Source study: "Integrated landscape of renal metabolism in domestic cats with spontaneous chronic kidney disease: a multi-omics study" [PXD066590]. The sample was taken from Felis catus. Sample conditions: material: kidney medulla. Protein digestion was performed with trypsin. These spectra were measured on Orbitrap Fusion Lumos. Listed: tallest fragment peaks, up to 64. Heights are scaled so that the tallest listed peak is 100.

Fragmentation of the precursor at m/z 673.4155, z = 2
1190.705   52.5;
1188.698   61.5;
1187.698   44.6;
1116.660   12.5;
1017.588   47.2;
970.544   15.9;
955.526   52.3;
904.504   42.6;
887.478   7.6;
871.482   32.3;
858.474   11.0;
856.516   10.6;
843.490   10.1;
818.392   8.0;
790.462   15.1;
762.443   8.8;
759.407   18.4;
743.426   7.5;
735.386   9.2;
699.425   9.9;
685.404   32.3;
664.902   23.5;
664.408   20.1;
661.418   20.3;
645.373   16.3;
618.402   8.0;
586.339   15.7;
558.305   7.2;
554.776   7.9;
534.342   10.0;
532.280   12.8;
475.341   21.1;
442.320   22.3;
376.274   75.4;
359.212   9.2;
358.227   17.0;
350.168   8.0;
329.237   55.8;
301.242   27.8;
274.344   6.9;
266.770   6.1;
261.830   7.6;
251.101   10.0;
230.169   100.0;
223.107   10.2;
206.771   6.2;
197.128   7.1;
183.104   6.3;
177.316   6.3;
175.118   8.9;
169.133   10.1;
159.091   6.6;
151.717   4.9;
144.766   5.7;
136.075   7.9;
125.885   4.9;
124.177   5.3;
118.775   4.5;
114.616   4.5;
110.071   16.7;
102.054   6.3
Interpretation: (tmt)-VINEWVK(tmt) - confident
PTMs: a TMT 6/10/11-plex tag on the N-terminus and a TMT 6/10/11-plex tag on K7; Molecular formula: C58[13C]8H106N12[15N]2O15; Bond coverage: 6 of 6; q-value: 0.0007; Organism: Felis catus; Observed mass: 1344.816 Da; Order not fixed by the main ion series: none
Ions assigned:
376.274: y1
475.341: y2
661.418: y3
790.462: y4
904.504: y5
1017.588: y6
329.237: b1
442.320: b2
685.404: b4
871.482: b5
970.544: b6
887.478: y5-NH3
301.242: a1
843.490: a5
664.408: precursor-H2O 2+
664.902: precursor-NH3 2+
102.054: immonium E
159.091: immonium W
230.169: tag ion